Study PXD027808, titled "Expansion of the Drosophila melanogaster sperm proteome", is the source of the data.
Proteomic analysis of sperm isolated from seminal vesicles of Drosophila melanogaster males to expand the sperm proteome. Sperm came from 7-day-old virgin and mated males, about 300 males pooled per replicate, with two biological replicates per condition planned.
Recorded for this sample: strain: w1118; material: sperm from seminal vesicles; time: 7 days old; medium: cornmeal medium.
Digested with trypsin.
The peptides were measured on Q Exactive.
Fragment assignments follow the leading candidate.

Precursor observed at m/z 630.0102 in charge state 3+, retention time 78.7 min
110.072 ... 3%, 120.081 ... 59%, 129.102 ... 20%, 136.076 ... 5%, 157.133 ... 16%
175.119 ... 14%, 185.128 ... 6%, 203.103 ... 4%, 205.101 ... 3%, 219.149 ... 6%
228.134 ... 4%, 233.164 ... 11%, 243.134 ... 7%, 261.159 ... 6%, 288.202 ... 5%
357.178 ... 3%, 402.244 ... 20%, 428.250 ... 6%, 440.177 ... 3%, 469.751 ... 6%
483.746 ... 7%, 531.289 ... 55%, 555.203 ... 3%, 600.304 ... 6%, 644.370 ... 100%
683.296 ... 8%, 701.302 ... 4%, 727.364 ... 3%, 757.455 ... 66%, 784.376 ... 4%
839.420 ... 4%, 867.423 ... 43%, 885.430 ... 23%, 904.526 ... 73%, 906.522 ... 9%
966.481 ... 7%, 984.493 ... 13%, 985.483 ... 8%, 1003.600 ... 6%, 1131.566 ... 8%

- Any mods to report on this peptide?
  No, none.

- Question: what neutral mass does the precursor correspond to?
  Using (m/z − 1.00728) × 3, the mass is 1887.009 Da.

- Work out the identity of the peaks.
  120.081 is imm(F) | 157.133 is a(2) | 175.119 is y(1) | 185.128 is b(2) | 228.134 is int NL | 233.164 is int FL-CO | 243.134 is int LE | 261.159 is int FL | 288.202 is y(2) | 357.178 is int LEN | 402.244 is y(3) | 428.250 is b(4) | 483.746 is b(10)-H2O 2+ | 531.289 is y(4) | 644.370 is y(5) | 727.364 is b(7) | 757.455 is y(6) | 784.376 is b(8) | 867.423 is b(9)-H2O | 885.430 is b(9) | 904.526 is y(7) | 966.481 is b(10)-H2O | 984.493 is b(10) | 1003.600 is y(8) | 1131.566 is b(11)

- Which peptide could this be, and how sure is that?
  ALKDPSDGTVFLLENLR [very strong]

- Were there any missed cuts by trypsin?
  1 found, after K3.

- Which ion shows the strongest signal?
  m/z 644.370 is due to y(5), that is, the last 5 residues (LENLR), charge 1+.

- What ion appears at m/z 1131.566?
  Peak at m/z 1131.566, assigned b(11): the first 11 residues (ALKDPSDGTVF), charge 1+.